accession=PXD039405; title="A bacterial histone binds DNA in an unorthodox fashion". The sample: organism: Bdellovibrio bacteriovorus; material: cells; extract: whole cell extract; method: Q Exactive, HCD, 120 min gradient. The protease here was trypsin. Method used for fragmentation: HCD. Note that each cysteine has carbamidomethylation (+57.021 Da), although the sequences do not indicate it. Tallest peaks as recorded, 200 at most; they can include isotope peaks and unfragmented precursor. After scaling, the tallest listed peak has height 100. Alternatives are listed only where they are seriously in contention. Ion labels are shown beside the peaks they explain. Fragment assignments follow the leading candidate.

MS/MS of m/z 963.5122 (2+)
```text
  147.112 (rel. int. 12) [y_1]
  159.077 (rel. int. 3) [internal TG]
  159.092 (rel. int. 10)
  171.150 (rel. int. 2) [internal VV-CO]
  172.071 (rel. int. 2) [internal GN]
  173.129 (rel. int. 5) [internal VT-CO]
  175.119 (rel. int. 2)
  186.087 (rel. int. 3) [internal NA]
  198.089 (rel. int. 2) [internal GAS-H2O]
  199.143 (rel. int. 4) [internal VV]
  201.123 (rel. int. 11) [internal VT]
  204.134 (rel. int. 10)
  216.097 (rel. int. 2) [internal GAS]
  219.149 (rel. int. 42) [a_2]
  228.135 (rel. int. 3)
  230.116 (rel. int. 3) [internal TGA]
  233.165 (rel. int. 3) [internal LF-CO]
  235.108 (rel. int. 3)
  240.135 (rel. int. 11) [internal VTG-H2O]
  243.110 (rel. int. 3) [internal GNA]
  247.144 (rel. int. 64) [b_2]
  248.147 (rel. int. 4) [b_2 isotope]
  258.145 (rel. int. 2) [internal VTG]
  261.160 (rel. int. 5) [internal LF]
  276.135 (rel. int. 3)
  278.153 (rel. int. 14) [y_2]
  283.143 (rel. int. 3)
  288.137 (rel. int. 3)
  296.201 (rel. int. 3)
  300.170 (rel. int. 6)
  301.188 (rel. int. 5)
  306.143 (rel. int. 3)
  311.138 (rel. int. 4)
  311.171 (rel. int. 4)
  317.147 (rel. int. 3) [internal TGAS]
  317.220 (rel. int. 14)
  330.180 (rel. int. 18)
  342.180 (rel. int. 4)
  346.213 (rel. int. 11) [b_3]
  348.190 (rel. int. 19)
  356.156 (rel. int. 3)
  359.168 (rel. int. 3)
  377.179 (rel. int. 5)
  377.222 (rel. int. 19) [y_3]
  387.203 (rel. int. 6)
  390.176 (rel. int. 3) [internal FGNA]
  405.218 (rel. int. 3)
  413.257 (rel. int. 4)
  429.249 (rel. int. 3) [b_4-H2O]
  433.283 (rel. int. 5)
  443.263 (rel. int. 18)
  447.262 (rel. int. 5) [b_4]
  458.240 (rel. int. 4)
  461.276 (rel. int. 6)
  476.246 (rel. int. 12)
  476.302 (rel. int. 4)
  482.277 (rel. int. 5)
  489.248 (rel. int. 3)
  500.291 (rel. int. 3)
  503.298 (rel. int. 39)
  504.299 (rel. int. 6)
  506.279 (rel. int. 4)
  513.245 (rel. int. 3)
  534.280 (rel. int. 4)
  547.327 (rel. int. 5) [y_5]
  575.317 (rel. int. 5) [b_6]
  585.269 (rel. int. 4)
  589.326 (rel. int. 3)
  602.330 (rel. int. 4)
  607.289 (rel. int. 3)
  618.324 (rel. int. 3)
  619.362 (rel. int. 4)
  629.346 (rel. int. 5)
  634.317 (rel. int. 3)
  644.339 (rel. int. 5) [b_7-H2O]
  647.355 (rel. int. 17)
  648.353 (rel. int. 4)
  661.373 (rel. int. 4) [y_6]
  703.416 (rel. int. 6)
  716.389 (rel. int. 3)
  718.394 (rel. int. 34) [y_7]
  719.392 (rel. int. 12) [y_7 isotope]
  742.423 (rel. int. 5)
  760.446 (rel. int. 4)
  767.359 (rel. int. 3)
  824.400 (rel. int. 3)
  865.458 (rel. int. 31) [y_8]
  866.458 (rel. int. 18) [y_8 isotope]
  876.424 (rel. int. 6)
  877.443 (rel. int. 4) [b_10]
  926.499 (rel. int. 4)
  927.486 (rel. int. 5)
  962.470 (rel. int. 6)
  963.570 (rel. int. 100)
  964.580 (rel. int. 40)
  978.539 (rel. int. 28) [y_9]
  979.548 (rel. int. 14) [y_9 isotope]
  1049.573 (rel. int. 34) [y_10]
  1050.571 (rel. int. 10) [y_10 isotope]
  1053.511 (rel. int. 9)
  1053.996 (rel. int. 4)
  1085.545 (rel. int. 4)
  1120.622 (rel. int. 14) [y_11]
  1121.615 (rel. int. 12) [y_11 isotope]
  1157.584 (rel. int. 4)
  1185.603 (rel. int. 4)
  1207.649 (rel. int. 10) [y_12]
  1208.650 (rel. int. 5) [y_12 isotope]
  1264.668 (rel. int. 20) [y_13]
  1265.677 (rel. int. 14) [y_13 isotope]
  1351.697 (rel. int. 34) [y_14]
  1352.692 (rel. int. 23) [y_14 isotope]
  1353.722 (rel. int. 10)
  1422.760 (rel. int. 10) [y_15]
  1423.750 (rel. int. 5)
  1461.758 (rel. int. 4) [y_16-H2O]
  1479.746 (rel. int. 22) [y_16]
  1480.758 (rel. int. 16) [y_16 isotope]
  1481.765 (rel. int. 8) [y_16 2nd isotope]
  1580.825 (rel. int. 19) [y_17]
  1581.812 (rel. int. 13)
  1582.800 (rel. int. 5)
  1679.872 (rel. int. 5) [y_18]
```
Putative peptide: FVVTGASGSAALFGNAVVMK
Assignment confidence: firm, 99%
PTMs: none; Elemental formula: C87H140N22O25S; Matched intensity: 55%; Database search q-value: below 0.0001; Species: Bdellovibrio bacteriovorus